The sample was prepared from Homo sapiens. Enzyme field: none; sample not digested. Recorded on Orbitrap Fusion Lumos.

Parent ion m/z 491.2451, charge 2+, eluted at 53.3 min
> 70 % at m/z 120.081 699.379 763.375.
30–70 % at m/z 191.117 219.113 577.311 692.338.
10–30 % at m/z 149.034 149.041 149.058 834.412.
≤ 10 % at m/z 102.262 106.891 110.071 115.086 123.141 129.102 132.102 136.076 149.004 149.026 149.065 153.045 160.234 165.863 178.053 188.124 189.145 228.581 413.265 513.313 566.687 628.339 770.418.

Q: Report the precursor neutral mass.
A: Result 980.476 Da; calc: (m/z − 1.00728) × 2.

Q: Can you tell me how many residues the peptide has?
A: Residue count: 9.

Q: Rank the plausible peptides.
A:
  FAADAM[+15.9949]ARL: 99%

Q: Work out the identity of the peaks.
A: 120.081 [imm(F)], 132.102 [y1], 191.117 [a2], 219.113 [b2], 513.313 [y5-CH4SO], 577.311 [y5], 628.339 [y6-CH4SO], 692.338 [y6], 699.379 [y7-CH4SO], 763.375 [y7], 770.418 [y8-CH4SO], 834.412 [y8]

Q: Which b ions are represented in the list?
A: b2.